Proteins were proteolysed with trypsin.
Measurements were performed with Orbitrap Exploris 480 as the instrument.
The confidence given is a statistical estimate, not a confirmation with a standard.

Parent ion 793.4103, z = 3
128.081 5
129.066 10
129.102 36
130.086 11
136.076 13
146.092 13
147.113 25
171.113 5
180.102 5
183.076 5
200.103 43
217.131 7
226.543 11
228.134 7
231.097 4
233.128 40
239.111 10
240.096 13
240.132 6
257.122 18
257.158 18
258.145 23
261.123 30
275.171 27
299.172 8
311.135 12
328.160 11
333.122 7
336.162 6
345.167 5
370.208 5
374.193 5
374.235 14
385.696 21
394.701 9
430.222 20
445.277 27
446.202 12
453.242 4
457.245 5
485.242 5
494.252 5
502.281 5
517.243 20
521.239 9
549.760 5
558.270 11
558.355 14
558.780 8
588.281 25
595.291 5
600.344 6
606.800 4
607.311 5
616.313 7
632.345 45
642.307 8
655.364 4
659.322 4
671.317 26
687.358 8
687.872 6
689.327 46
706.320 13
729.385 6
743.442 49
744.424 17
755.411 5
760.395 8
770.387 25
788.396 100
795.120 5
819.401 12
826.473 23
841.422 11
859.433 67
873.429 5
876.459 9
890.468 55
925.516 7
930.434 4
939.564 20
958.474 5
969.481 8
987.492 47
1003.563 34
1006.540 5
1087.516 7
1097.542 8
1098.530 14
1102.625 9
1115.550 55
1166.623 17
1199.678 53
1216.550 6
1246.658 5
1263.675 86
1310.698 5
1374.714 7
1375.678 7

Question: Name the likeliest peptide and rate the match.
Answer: KGEMAATVAQQPYLM(ox)GQLAVQK
How sure: high, 99%
Also possible: none

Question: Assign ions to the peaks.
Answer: 147.11 = y1 | 275.17 = y2 | 374.24 = y3 | 445.28 = y4 | 558.36 = y5 | 743.44 = y7 | 890.47 = y8 | 1003.56 = y9 | 502.28 = y9++ | 1166.62 = y10 | 1263.68 = y11 | 632.35 = y11++ | 760.40 = y13++ | 446.20 = b4 | 517.24 = b5 | 588.28 = b6 | 689.33 = b7 | 345.17 = b7++ | 788.40 = b8 | 394.70 = b8++ | 859.43 = b9 | 430.22 = b9++ | 987.49 = b10 | 494.25 = b10++ | 1115.55 = b11 | 558.27 = b11++ | 606.80 = b12++ | 1375.68 = b13 | 129.10 = y1-H2O | 130.09 = y1-NH3 | 257.16 = y2-H2O | 258.15 = y2-NH3 | 826.47 = y8-CH4SO | 939.56 = y9-CH4SO | 1102.63 = y10-CH4SO | 1199.68 = y11-CH4SO | 1246.66 = y11-NH3 | 600.34 = y11-CH4SO++ | 1374.71 = y12-NH3 | 671.32 = b7-H2O | 336.16 = b7-H2O++ | 770.39 = b8-H2O | 385.70 = b8-H2O++ | 841.42 = b9-H2O | 969.48 = b10-H2O | 485.24 = b10-H2O++ | 1097.54 = b11-H2O | 1098.53 = b11-NH3 | 549.76 = b11-NH3++ | 958.47 = b18-H2O++ | 171.11 = internal VA | 200.10 = internal AQ | 228.13 = internal VQ | 233.13 = internal PY-CO | 257.12 = internal QQ | 261.12 = internal PY | 299.17 = internal VAQ | 328.16 = internal AQQ | 333.12 = internal M(ox)GQ | 370.21 = internal GQLA | 521.24 = internal PYLM(ox) | 706.32 = internal PYLM(ox)GQ | 136.08 = imm. Y

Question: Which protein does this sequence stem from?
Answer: Monosaccharide ABC transporter substrate-binding protein, CUT2 family (Ferpe_0154, H9U9W4), residues 246 to 267.

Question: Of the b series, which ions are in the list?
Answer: b4, b5, b6, b7, b8, b9, b10, b11, b12 and b13.

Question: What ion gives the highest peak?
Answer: m/z 788.396 represents b8, namely the first 8 residues (KGEMAATV), charge 1+.

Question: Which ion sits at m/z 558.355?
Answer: The peak at m/z 558.355 is y5: the last 5 residues (LAVQK), charge 1+.